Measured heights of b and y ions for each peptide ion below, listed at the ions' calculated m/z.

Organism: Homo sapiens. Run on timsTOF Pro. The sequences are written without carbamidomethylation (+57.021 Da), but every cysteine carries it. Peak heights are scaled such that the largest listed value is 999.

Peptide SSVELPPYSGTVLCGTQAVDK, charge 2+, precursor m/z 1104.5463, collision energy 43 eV
403.182 (621) (b4)
432.245 (637) (y4)
516.266 (999) (b5)
718.373 (346) (y7)
991.488 (456) (y9)

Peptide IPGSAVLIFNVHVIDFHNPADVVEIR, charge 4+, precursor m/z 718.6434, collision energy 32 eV
288.203 (644) (y2)
426.235 (421) (b5)
449.753 (607) (y8^2+)
506.775 (202) (y9^2+)
516.314 (999) (y4)
575.304 (417) (y10^2+)
615.382 (710) (y5)
624.859 (347) (b12^2+)
638.387 (231) (b7)
648.838 (545) (y11^2+)
730.409 (367) (y6)
751.471 (351) (b8)
762.894 (178) (y13^2+)
801.446 (565) (y7)
812.428 (442) (y14^2+)
880.958 (206) (y15^2+)
898.499 (392) (y8)
898.540 (124) (b9)
987.513 (305) (y17^2+)
1012.542 (363) (y9)
1061.047 (314) (y18^2+)
1111.651 (351) (b11)
1117.589 (91) (y19^2+)
1129.092 (557) (b21^2+)
1524.781 (149) (y13)

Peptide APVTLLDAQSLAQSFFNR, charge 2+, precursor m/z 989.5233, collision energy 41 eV
268.166 (508) (b3)
289.162 (470) (y2)
369.213 (316) (b4)
436.230 (512) (y3)
482.297 (828) (b5)
583.299 (230) (y4)
595.381 (248) (b6)
670.331 (999) (y5)
710.408 (243) (b7)
781.445 (162) (b8)
798.389 (452) (y6)
869.426 (359) (y7)
909.504 (179) (b9)
982.510 (184) (y8)
996.536 (141) (b10)
1069.542 (282) (y9)
1109.620 (201) (b11)
1197.601 (256) (y10)
1268.638 (478) (y11)
1308.716 (184) (b13)
1383.665 (346) (y12)

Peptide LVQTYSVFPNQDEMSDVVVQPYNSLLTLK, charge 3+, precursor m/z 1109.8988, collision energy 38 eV
361.245 (606) (y3)
524.805 (999) (y9^2+)
587.413 (380) (y5)
605.329 (728) (b5)
638.369 (612) (y11^2+)
674.445 (464) (y6)
788.488 (593) (y7)
791.430 (535) (b7)
938.498 (168) (b8)
1048.604 (245) (y9)
1176.662 (477) (y10)
1275.731 (458) (y11)

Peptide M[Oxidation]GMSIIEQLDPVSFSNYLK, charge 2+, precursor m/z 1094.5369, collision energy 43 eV
336.105 (595) (b3)
423.137 (543) (b4)
423.260 (370) (y3)
536.221 (612) (b5)
537.303 (537) (y4)
649.305 (999) (b6)
771.404 (445) (y6)
778.347 (468) (b7)
906.406 (693) (b8)
957.504 (589) (y8)
1019.490 (237) (b9)
1054.557 (860) (y9)
1169.584 (306) (y10)
1539.769 (352) (y13)

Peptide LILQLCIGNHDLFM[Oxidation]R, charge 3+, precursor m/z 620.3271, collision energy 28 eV
322.154 (484) (y2)
340.259 (407) (b3)
503.232 (417) (y8^2+)
639.790 (999) (y10^2+)
696.332 (402) (y11^2+)
760.361 (762) (y12^2+)
816.903 (566) (y13^2+)
834.393 (448) (y6)
873.445 (340) (y14^2+)
1005.457 (268) (y8)
1278.572 (190) (y10)

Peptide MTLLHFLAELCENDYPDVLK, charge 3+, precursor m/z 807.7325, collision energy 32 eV
474.292 (723) (y4)
528.781 (745) (b9^2+)
571.345 (879) (y5)
626.779 (947) (y10^2+)
683.321 (917) (y11^2+)
734.408 (619) (y6)
783.361 (492) (y13^2+)
844.395 (999) (b14^2+)
849.435 (470) (y7)
856.475 (552) (b7)
925.926 (902) (b15^2+)
927.512 (440) (b8)
963.478 (186) (y8)
1056.555 (283) (b9)
1092.521 (760) (y9)
1252.551 (380) (y10)

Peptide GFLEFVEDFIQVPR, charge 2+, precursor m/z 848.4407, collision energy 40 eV
272.172 (878) (y2)
318.181 (516) (b3)
371.240 (572) (y3)
447.224 (870) (b4)
499.299 (999) (y4)
594.292 (298) (b5)
612.383 (451) (y5)
693.361 (459) (b6)
759.451 (644) (y6)
822.403 (491) (b7)
874.478 (395) (y7)
937.430 (612) (b8)
1003.521 (491) (y8)
1084.499 (475) (b9)
1102.589 (749) (y9)
1249.658 (467) (y10)
1378.700 (362) (y11)

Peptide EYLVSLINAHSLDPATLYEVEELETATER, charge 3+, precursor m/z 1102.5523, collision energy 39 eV
406.197 (999) (b3)
577.294 (515) (y5)
706.337 (127) (y6)
819.421 (490) (y7)
948.463 (575) (y8)
1065.541 (363) (b19^2+)
1077.506 (279) (y9)
1176.574 (230) (y10)
1244.118 (327) (b22^2+)
1455.748 (297) (b13)

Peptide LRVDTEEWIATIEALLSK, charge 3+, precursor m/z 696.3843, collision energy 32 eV
422.214 (999) (b7^2+)
843.421 (455) (b7)
874.524 (676) (y8)
945.562 (757) (y9)
1029.500 (411) (b8)

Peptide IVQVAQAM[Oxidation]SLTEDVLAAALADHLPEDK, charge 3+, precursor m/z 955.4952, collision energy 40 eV
341.218 (588) (b3)
440.287 (859) (b4)
511.324 (610) (b5)
519.267 (999) (y9^2+)
639.382 (588) (b6)
682.364 (830) (y13^2+)
710.420 (353) (b7)
738.378 (808) (y6)
904.457 (66) (y17^2+)
924.442 (272) (y8)
1108.563 (81) (y10)
1132.583 (603) (b22^2+)
1177.581 (367) (y22^2+)
1213.099 (389) (y23^2+)

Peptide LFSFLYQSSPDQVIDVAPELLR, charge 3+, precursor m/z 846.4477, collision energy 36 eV
348.192 (495) (b3)
495.260 (657) (b4)
627.382 (927) (y5)
698.420 (999) (y6)
771.408 (324) (b6)
776.422 (729) (y14^2+)
797.488 (234) (y7)
899.466 (666) (b7)
912.515 (441) (y8)
1025.599 (504) (y9)
1124.667 (468) (y10)